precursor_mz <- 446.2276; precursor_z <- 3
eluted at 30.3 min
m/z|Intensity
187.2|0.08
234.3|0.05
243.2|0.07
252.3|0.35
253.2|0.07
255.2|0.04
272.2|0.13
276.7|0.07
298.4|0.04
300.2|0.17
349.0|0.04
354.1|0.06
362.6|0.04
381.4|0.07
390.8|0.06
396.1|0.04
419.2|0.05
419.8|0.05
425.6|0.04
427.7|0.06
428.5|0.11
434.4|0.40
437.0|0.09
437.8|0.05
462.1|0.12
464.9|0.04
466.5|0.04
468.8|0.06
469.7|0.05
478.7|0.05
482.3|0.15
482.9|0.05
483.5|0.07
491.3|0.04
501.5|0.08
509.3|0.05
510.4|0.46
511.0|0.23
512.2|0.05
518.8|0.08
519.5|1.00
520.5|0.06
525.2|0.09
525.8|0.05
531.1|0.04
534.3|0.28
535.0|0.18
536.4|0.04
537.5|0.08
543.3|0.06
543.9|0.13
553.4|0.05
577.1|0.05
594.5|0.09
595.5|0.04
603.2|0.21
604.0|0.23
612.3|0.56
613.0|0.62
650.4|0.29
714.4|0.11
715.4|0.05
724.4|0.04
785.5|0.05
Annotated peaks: y2 (252.3); y4 (482.3); y6 (714.4); y7 (785.5); y8^2 (462.1); y9^2 (519.5); y10^2 (612.3); b2 (300.2); b6 (724.4); b7^2 (428.5); b8^2 (478.7); b9^2 (543.3); y9-18^2 (510.4); a2 (272.2); b9-18^2 or b4-18 (534.3); y6+i (715.4)
Peptide: LWDHATMTEVK(+6)
Reliability: very strong, 99%
PTMs: a heavy SILAC label on K11
Monoisotopic mass: 1335.6589 Da
Precursor error: +1.6 ppm
Share of listed intensity explained: 45%
Backbone bonds with an ion: 9 of 10
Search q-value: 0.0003
From protein: Serine-threonine kinase receptor-associated protein (Strap, Q9Z1Z2)
Location: 168-178
Organism: Mus musculus
Observed mass: 1335.661 Da
Residues the ladder does not order: V10-K11

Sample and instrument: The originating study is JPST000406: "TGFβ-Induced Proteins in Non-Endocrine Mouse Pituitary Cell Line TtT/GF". The sample derives from Mus musculus. The sample was digested using trypsin. Which instrument? LTQ Orbitrap. Low-resolution MS/MS; allow 0.5 m/z on fragment masses.